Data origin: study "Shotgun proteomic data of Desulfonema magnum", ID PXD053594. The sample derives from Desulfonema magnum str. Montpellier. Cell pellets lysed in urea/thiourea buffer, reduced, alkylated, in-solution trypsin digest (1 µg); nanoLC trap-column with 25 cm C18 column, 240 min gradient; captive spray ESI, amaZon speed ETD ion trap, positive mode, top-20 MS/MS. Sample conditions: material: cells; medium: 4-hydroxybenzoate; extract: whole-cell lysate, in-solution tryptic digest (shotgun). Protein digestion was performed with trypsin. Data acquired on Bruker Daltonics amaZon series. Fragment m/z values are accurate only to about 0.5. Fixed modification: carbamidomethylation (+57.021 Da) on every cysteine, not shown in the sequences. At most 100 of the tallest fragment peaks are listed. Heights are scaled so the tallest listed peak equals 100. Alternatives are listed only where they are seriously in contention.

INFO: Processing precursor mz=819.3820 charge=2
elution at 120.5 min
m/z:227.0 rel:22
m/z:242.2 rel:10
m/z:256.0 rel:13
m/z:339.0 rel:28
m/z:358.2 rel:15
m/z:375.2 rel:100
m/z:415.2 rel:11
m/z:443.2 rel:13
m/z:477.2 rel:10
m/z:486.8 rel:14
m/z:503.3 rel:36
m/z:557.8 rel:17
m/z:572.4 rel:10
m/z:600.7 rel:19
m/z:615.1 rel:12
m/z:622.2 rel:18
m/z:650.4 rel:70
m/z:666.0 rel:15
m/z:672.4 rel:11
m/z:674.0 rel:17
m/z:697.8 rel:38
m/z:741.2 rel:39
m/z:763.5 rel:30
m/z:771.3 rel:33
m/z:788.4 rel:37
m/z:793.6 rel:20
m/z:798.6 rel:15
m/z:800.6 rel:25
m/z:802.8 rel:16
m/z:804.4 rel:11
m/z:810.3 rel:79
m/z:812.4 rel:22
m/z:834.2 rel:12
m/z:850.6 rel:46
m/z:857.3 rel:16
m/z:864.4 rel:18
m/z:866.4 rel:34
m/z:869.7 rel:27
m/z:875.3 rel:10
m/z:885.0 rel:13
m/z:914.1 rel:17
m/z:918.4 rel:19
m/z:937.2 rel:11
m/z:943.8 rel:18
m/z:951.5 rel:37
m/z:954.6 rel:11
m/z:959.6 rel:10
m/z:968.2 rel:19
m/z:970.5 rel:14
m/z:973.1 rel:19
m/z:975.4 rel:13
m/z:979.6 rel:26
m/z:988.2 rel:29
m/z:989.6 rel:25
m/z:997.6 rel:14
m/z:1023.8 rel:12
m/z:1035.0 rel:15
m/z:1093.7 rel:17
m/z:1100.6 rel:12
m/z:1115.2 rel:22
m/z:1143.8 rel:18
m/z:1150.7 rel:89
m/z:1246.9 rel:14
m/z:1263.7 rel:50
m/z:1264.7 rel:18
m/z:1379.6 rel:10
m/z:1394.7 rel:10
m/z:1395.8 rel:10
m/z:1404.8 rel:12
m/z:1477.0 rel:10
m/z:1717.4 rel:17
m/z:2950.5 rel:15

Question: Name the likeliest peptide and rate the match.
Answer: NEMIGNESLFQDLK, 99%

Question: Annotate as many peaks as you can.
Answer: [(227.0, "b_2-NH3+"), (242.2, "y_2-H2O+"), (358.2, "b_3-NH3+"), (375.2, "y_3+"), (503.3, "y_4+"), (650.4, "y_5+"), (697.8, "y_12++"), (763.5, "y_6+"), (771.3, "b_7-NH3+"), (788.4, "b_7+"), (810.3, "parent-H2O++"), (850.6, "y_7+"), (875.3, "b_8+"), (970.5, "b_9-H2O+"), (979.6, "y_8+"), (1093.7, "y_9+"), (1150.7, "y_10+"), (1263.7, "y_11+"), (1264.7, "y_11+ iso1"), (1394.7, "y_12+"), (1395.8, "y_12+ iso1")]

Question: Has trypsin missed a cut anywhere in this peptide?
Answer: None were missed.

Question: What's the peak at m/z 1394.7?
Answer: m/z 1394.7 represents y_12+, namely the last 12 residues (MIGNESLFQDLK), charge 1+.